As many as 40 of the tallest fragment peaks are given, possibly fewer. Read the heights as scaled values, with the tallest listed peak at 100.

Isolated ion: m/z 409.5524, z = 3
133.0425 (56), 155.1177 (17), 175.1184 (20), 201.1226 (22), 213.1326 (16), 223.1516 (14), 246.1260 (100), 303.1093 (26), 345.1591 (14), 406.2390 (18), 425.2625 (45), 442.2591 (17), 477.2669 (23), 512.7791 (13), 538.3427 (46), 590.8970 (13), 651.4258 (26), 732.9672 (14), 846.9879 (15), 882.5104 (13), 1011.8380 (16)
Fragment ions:
133.0425  a1
175.1184  y1
213.1326  y3 2+
246.1260  a2
303.1093  AAC(cam) internal
345.1591  b3
406.2390  y6 2+
425.2625  y3
477.2669  y8 2+
538.3427  y4
651.4258  y5
882.5104  y7
Match: C(cam)LAAC(cam)LLHIR (strong)
Modified residues: carbamidomethylation on C1 and carbamidomethylation on C5
Theoretical neutral mass: 1225.6424 Da
Matched intensity: 74%
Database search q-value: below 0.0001
Protein match: Centromere/kinetochore protein zw10 homolog (czw-1, Q19642)
Position in protein: 632-641
Protein's organism: Caenorhabditis elegans
Measured neutral mass: 1225.635 Da

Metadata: The sample was sourced from Caenorhabditis elegans. Recorded for this sample: material: embryos; treatment: heat stress (26 °C); extract: GFP-Trap immunoprecipitation. Protease used: trypsin. The fragmentation method was HCD, and the measurements were made on Orbitrap Exploris 480.